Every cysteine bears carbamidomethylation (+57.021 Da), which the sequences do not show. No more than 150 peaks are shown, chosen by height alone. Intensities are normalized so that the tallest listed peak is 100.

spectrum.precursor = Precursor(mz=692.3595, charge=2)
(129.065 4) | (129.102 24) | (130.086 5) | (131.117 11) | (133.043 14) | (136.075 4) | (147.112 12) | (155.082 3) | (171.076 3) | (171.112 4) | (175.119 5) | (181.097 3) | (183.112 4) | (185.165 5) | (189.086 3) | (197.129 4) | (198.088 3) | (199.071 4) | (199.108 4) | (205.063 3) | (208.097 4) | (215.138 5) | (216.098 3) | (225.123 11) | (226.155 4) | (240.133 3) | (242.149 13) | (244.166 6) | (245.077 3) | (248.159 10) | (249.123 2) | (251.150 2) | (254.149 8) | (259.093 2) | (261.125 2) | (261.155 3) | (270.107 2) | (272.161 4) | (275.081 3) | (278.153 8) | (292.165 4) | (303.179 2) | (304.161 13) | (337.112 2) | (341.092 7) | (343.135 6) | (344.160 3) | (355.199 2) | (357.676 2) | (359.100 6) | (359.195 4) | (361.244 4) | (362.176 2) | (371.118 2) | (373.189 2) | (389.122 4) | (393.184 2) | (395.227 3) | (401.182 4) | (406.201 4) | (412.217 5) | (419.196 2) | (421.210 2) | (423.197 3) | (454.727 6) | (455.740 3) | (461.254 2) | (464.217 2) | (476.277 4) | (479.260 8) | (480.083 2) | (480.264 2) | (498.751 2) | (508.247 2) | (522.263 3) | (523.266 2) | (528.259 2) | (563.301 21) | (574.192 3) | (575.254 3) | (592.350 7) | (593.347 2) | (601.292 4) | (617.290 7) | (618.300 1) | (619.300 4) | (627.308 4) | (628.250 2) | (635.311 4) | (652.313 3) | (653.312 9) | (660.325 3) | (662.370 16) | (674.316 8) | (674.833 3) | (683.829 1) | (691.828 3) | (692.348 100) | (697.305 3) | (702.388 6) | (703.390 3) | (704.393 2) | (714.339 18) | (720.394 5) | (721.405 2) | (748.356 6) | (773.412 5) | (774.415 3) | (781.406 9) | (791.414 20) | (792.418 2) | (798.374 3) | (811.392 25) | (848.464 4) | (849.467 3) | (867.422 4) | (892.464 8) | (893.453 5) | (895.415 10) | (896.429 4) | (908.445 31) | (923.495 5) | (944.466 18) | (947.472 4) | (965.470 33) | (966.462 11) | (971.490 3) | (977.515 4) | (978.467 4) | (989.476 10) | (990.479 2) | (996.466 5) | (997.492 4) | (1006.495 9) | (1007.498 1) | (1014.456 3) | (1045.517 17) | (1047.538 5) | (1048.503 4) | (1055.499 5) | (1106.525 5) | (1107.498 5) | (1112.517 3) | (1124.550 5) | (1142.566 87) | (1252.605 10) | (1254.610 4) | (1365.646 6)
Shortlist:
  IQPTYKEEFTK, 0.99
Chemical formula: C64H98N14O20
Precursor mass error: -2.7 ppm
Bonds covered: 8 of 10
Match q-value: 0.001
Protein match: Cilia-and flagella-associated protein 96 (g.48481, A0A1B6FZX7)
Protein positions: 209-219
Observed mass: 1382.704 Da
Residues the ladder does not order: I1-Q2
Matched peaks:
| m/z | ion |
|---|---|
| 147.11 | y1 |
| 248.16 | y2 |
| 395.23 | y3 |
| 653.31 | y5 |
| 781.41 | y6 |
| 944.47 | y7 |
| 1045.52 | y8 |
| 1142.57 | y9 |
| 242.15 | b2 |
| 619.30 | b10^2 |
| 129.10 | y1-18 |
| 130.09 | y1-17 |
| 1124.55 | y9-18 |
| 1252.61 | y10-18 |
| 627.31 | y10-17^2 |
| 225.12 | b2-17 |
| 421.21 | internal YKE |
| 136.08 | Imm-Y |

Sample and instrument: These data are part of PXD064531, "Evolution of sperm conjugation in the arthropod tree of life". Experimental condition: organism: Cuerna striata; material: spermatostyles (pooled from several males); extract: SDS-PAGE gel slice, in-gel tryptic digest; fraction: gel slice 2. The peptides result from digestion with trypsin. Instrument = Orbitrap Fusion Lumos.